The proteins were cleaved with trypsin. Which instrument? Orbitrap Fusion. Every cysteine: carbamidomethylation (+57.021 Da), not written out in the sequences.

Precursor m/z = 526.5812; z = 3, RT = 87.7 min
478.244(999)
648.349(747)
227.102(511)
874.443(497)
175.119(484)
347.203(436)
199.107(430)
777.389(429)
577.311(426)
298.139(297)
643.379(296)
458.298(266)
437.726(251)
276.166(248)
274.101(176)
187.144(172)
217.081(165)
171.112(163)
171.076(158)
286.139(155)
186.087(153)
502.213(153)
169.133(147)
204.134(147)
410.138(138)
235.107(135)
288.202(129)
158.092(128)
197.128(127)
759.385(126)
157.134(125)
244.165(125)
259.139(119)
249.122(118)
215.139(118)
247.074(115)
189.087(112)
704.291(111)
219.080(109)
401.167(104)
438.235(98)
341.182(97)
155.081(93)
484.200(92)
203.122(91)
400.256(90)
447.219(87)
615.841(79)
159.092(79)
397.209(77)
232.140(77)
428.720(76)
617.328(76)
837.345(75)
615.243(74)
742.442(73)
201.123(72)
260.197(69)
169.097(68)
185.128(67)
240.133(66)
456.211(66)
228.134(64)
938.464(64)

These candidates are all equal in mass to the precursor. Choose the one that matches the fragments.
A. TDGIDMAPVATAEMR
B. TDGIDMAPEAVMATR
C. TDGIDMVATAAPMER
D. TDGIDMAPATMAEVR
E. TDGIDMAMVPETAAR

Which one? B, TDGIDMAPEAVMATR.

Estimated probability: 99%
What each peak is: 478.244 is y4; 648.349 is y6; 227.102 is internal-PE; 874.443 is y8; 175.119 is y1; 347.203 is y3; 199.107 is internal-PE-CO; 777.389 is y7; 577.311 is y5; 298.139 is internal-APE; 437.726 is y8^2; 276.166 is y2; 274.101 is b3; 217.081 is b2; 171.112 is internal-GI; 286.139 is internal-DGI; 502.213 is b5; 158.092 is y1-NH3; 759.385 is y7-H2O; 259.139 is y2-NH3; 247.074 is internal-DM; 189.087 is a2; 704.291 is b7; 219.080 is internal-DM-CO; 401.167 is internal-DGID; 484.200 is b5-H2O; 397.209 is internal-PEAV; 428.720 is y8-H2O^2; 615.243 is b6-H2O; 169.097 is internal-AP